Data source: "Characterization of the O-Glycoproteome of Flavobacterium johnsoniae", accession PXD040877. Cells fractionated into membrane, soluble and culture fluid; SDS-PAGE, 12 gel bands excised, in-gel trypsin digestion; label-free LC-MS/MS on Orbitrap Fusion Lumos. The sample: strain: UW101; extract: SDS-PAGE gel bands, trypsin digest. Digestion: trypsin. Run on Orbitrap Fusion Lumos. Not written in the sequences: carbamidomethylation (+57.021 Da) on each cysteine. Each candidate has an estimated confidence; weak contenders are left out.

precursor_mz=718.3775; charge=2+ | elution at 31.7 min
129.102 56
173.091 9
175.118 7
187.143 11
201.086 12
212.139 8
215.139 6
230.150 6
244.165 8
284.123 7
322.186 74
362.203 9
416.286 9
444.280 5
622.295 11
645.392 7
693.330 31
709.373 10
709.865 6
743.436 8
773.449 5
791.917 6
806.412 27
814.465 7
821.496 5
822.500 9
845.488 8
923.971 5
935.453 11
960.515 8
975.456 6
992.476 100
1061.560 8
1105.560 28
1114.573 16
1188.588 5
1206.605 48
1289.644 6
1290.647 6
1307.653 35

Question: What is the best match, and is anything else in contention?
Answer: KTTIGEIAANDFR - 0.99

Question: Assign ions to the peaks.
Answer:
175.118,y1
187.143,TI-CO internal
212.139,b2-H2O
215.139,TI internal
230.150,b2
322.186,y2
416.286,a4
444.280,b4
622.295,y5
693.330,y6
709.373,precursor-H2O^2
709.865,precursor-NH3^2
806.412,y7
814.465,b8
935.453,y8
975.456,y9-NH3
992.476,y9
1105.560,y10
1114.573,b11
1188.588,y11-H2O
1206.605,y11
1289.644,y12-H2O
1290.647,y12-H2O isotope
1307.653,y12

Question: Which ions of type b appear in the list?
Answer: b2, b4, b8 and b11.

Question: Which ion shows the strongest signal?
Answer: The signal at m/z 992.476 corresponds to y9, namely the last 9 residues (GEIAANDFR), charge 1+.

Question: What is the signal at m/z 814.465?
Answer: m/z 814.465 = b8; the first 8 residues (KTTIGEIA), charge 1+.

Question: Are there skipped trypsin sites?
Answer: The sequence shows 1: after K1.